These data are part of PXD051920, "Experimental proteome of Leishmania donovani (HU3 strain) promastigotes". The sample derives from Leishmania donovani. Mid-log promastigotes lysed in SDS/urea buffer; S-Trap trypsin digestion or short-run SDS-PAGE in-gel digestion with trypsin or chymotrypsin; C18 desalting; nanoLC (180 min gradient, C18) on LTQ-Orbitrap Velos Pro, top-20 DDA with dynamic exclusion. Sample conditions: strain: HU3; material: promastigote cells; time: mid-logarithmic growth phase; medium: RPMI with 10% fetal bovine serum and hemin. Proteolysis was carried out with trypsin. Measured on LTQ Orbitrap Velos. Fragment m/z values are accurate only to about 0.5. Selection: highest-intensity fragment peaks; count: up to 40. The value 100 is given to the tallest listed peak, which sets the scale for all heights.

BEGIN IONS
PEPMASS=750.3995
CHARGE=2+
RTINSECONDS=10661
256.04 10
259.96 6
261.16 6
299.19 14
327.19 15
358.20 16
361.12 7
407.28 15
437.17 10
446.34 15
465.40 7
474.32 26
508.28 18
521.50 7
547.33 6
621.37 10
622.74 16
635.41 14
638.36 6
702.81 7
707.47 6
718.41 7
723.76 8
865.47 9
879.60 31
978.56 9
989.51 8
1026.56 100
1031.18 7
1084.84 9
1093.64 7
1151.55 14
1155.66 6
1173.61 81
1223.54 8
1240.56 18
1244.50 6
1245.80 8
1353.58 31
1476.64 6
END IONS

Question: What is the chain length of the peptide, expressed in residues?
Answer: It contains 13 residues.

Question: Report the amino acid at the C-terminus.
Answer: K, lysine.

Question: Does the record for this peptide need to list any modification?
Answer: No, none.

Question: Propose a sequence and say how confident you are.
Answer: AALAFFEDDLFLK, probability 99%

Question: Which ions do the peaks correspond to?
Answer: y3 407.28 | y5 635.41 | y7 879.60 | y8 1026.56 | y9 1173.61 | y10 1244.50 | y10^2 622.74 | b3 256.04 | b4 327.19 | b5 474.32 | b6 621.37 | b8 865.47 | b10 1093.64 | b11 1240.56 | b12 1353.58 | y9-H2O 1155.66 | a4 299.19 | a5 446.34

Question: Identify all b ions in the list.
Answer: b3, b4, b5, b6, b8, b10, b11 and b12.

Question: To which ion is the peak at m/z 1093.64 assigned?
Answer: What appears at m/z 1093.64 is b10, namely the first 10 residues (AALAFFEDDL), charge 1+.

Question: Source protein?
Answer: Carnitine O-acetyltransferase, mitochondrial (CGC21_28205, A0A3Q8IRB8), residues 527 to 539; number of other genes with the same peptide: 1.

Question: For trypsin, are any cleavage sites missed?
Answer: No missed cleavages.